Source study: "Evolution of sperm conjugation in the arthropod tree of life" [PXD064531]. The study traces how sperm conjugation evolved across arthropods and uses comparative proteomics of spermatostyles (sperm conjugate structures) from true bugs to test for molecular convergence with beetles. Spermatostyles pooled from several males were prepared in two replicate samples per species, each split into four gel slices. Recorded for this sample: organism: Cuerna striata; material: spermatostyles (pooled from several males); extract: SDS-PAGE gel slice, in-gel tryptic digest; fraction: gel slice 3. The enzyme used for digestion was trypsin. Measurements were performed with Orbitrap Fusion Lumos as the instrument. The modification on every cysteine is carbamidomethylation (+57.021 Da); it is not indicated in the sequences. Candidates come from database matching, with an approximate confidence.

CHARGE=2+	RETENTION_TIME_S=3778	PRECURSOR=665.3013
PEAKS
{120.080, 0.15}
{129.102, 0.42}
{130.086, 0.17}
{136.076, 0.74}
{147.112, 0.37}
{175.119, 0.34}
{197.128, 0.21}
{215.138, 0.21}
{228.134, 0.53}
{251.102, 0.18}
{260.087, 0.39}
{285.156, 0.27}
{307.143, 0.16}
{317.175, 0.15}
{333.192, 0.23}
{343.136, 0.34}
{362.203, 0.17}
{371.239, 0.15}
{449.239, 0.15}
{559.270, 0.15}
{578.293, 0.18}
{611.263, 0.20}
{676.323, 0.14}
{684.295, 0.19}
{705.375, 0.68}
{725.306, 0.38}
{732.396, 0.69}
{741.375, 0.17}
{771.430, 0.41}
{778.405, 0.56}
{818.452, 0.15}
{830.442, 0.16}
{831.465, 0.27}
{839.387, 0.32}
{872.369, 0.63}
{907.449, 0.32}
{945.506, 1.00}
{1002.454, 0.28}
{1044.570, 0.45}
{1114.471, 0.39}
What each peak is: 147.11 y1 | 333.19 y2 | 578.29 y5 | 778.41 y7 | 907.45 y8 | 260.09 b3 | 129.10 y1-18 | 130.09 y1-17 | 136.08 immonium Y
Top hit: SGDYELSSSAWK
Probability correct: 0.99
Mods: none | Molecular formula: C58H84N14O22 | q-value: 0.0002 | Order taken from the database: S1-D3, L6-S7, S8-A10
Another precursor seems to contribute: LTNQFNFCER (2+, m/z 664.81): 175.12 y1 | 215.14 b2 | 611.26 y4 | 725.31 y5 | 872.37 y6 | 1114.47 y8